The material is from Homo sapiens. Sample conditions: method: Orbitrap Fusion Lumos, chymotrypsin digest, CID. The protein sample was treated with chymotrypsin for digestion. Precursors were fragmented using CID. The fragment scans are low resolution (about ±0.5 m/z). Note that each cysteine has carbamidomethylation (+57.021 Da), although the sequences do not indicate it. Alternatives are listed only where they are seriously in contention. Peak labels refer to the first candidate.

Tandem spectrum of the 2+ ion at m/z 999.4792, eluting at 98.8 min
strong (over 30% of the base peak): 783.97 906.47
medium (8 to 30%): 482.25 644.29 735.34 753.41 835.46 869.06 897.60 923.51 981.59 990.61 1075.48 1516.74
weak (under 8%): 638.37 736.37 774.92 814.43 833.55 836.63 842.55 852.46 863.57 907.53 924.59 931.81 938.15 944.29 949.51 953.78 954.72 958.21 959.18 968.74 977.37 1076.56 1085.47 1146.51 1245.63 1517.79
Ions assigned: 1075.48 is y(10), 1146.51 is y(11), 1245.63 is y(12), 1516.74 is y(14), 482.25 is b(4), 638.37 is b(5), 753.41 is b(6), 852.46 is b(7), 923.51 is b(8), 783.97 is b(14)^2, 833.55 is b(15)^2, 869.06 is b(16)^2, 897.60 is b(17)^2, 735.34 is b(6)-H2O, 835.46 is b(7)-NH3, 906.47 is b(8)-NH3, 990.61 is prec-H2O^2, 836.63 is b(7)-NH3 13C, 907.53 is b(8)-NH3 13C, 924.59 is b(8) 13C, 1076.56 is y(10) 13C, 1517.79 is y(14) 13C
Possible peptides:
1) [Gln->pyro-Glu]-QRVDRDVAPGTLCDVAGW, probability 0.99
Chemical formula: C85H132N26O28S
Bond coverage: 9 of 17
Species: Homo sapiens
Observed mass: 1996.944 Da